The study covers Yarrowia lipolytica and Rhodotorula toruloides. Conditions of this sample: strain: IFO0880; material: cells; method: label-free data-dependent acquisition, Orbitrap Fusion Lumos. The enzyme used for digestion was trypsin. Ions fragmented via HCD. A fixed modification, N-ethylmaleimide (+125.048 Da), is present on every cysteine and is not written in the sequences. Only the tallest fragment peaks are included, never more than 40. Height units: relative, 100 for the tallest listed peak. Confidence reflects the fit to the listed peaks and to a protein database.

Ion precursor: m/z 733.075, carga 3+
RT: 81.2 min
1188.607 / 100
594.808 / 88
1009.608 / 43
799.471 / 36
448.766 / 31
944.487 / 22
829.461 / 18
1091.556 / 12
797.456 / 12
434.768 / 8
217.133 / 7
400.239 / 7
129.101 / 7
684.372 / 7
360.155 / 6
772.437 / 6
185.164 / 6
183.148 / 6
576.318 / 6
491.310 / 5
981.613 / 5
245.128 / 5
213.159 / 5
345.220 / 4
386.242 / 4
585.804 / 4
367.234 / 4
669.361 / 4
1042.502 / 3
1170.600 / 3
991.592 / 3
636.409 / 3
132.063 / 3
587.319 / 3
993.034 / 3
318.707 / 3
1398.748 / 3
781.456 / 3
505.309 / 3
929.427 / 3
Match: LVKPTPYPIPFDGPVGQMLK
Assignment confidence: very high, 99%
PTMs: none
Explained intensity: 88%
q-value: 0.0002
Measured neutral mass: 2196.203 Da
Stretches of unproven order: L1-V2, K3-P6, P14-V15, G16-K20
Peak labels: 129.101 [y1-H2O] | 185.164 [a2] | 213.159 [b2] | 217.133 [internal PF-CO] | 245.128 [internal PF] | 318.707 [b6(2+)] | 360.155 [internal PFD] | 400.239 [b7(2+)] | 448.766 [b8(2+)] | 505.309 [b9(2+)] | 576.318 [y5] | 585.804 [y11-H2O(2+)] | 594.808 [y11(2+)] | 636.409 [b6] | 669.361 [internal PTPYPI] | 772.437 [y7] | 781.456 [b7-H2O] | 799.471 [b7] | 829.461 [y8] | 944.487 [y9] | 981.613 [a9] | 991.592 [b9-H2O] | 993.034 [y18(2+)] | 1009.608 [b9] | 1091.556 [y10] | 1170.600 [y11-H2O] | 1188.607 [y11] | 1398.748 [y13]